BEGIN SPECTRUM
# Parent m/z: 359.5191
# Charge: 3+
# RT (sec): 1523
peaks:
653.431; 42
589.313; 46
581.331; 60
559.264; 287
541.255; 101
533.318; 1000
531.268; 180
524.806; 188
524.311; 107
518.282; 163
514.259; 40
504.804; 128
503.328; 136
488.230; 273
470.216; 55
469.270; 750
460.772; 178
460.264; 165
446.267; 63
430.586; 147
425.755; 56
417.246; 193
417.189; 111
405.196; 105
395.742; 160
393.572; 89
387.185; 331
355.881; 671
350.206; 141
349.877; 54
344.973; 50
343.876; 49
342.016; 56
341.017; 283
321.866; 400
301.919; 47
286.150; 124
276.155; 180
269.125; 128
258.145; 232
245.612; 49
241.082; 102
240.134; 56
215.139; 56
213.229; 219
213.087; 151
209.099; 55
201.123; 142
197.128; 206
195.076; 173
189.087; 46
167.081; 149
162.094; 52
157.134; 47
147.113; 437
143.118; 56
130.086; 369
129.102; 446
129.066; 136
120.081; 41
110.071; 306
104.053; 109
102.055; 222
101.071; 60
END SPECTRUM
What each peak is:
102.055 → a(1)
104.053 → imm M
129.102 → y(1)-H2O
130.086 → y(1)-NH3
147.113 → y(1)
209.099 → b(3) 2+
258.145 → y(2)-H2O
269.125 → b(2)-NH3
276.155 → y(2)
286.150 → b(2)
387.185 → y(3)-H2O
405.196 → y(3)
417.189 → b(3)
470.216 → b(4)-H2O
488.230 → b(4)
518.282 → y(4)
531.268 → a(5)
541.255 → b(5)-H2O
559.264 → b(5)
589.313 → y(5)
Plausible peptides:
  ERMAALEEK, confident, 99%
Chemical formula: C44H77N13O16S
Monoisotopic mass: 1075.5332 Da
Mass error: +2.1 ppm
Bonds covered: 7 of 8
Residues the ladder does not order: E1-R2

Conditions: Taxonomy: Mus musculus. Sample details: strain: C57BL/10J; extract: SDS lysate, MED FASP LysC and trypsin digest. Digested with trypsin. These are HCD spectra acquired on Q Exactive HF.